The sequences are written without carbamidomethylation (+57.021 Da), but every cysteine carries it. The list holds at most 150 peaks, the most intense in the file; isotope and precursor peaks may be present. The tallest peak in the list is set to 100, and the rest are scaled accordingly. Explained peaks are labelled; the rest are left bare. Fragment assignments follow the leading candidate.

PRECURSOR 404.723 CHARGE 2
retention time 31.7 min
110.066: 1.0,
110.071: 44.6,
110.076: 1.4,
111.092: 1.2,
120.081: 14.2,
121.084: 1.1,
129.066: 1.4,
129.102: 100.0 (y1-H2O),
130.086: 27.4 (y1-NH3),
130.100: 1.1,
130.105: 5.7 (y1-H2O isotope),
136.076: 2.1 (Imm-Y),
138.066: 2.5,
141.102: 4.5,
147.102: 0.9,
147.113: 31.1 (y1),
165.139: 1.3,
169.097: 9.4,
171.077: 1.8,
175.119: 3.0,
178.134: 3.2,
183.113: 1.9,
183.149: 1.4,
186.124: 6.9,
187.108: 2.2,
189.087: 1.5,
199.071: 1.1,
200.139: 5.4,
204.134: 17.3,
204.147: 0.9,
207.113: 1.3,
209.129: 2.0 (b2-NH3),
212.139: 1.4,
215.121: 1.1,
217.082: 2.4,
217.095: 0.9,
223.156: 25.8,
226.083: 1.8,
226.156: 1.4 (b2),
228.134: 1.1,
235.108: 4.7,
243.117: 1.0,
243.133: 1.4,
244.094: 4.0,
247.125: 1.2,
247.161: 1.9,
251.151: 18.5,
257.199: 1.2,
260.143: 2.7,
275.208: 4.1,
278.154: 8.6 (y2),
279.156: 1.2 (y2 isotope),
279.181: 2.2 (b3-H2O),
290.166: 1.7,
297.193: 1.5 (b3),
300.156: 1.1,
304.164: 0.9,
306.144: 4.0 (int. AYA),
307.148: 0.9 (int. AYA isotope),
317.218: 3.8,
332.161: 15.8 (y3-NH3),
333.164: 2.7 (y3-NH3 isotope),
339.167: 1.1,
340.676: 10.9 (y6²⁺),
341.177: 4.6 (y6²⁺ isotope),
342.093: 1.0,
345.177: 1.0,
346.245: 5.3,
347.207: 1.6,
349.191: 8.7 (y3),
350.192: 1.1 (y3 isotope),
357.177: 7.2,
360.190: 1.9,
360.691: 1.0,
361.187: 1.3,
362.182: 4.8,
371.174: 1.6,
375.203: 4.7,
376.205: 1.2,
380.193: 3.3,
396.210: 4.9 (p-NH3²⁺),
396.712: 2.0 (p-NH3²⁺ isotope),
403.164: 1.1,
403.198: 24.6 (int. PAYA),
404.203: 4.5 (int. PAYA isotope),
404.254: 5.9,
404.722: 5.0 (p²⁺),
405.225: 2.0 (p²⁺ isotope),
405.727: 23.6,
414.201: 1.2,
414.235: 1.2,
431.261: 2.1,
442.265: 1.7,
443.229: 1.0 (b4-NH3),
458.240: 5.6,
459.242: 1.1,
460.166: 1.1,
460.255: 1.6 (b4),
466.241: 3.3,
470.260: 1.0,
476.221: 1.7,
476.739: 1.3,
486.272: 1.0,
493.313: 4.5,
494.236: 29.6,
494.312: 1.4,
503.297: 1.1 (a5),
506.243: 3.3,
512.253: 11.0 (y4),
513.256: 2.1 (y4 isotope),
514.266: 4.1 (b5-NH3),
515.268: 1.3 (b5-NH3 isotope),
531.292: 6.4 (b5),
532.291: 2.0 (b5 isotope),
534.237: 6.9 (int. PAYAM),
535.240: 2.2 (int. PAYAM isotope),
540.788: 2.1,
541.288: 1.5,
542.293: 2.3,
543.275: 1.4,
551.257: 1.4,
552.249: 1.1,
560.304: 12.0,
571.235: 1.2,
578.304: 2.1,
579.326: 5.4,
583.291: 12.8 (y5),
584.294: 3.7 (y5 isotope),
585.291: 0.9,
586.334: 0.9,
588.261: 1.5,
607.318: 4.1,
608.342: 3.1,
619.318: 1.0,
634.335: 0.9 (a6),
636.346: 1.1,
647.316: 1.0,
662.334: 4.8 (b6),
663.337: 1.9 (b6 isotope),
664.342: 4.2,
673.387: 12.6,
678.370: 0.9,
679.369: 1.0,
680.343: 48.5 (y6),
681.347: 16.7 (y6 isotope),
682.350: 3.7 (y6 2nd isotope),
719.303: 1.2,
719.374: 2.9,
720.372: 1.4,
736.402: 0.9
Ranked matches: {"KPAYAMK": "99%"}
Calculated monoisotopic mass: 807.4313 Da | Share of listed intensity explained: 50% | Bonds covered: 6 of 6 | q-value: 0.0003 | Measured neutral mass: 807.431 Da
Likely also present: MKTDQDFAKK, 3+, precursor 404.54. Ions: b2 at 260.143, y2 at 275.208, y3 at 346.245, b4 at 476.221, y4 at 493.313, y5 at 608.342, b6 at 719.303, y6 at 736.402

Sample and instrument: The digest was prepared with trypsin. Instrument = Orbitrap Exploris 480; fragmentation = HCD.